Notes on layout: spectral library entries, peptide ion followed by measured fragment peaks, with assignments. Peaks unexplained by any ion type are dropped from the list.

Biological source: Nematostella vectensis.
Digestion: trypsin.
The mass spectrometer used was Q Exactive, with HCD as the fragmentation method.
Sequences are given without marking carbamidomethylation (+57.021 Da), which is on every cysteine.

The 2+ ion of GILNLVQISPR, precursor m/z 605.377
* 86.097/999 "Imm-L/I"
* 143.118/297 "a2"
* 171.113/266 "b2"
* 175.120/102 "y1"
* 185.166/64 "int(LV-CO)"
* 200.140/147 "int(LN-CO)"
* 201.124/103 "int(IS)"
* 213.160/73 "int(LV)"
* 228.135/337 "int(LN)"
* 272.173/117 "y2"
* 284.198/84 "b3"
* 327.203/214 "int(NLV)"
* 341.219/101 "int(ILN)"
* 359.205/197 "y3"
* 398.245/86 "b4"
* 472.289/113 "y4"
* 600.349/346 "y5"
* 682.391/64 "y6-NH3"
* 699.417/460 "y6"
* 812.502/141 "y7"
* 926.546/222 "y8"
* 1039.633/78 "y9"
Probability: 0.90

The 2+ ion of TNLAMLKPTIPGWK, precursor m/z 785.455
* 129.103/572 "y1-H2O"
* 147.113/184 "y1"
* 159.092/300 "Imm-W"
* 216.099/700 "b2"
* 228.135/156 "int(NL)"
* 299.170/131 "int(NLA)"
* 329.184/396 "b3"
* 400.221/376 "b4"
* 487.268/999 "y4"
* 531.263/193 "b5"
* 644.348/131 "b6"
* 798.453/613 "y7"
* 926.552/294 "y8"
* 1039.633/220 "y9"
* 1083.631/160 "b10"
* 1170.673/237 "y10"
* 1241.708/152 "y11"
Probability: 0.90

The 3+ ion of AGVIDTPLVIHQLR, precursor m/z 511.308
* 110.072/280 "Imm-H"
* 129.066/192 "b2"
* 175.120/275 "y1"
* 200.140/150 "a3"
* 228.135/608 "b3"
* 310.213/229 "int(PLV)"
* 416.262/161 "y3"
* 488.310/999 "y8++"
* 538.833/340 "y9++"
* 553.323/600 "y4"
* 596.346/214 "y10++"
* 666.407/783 "y5"
* 765.475/582 "y6"
* 878.559/214 "y7"
* 975.611/531 "y8"
Probability: 0.99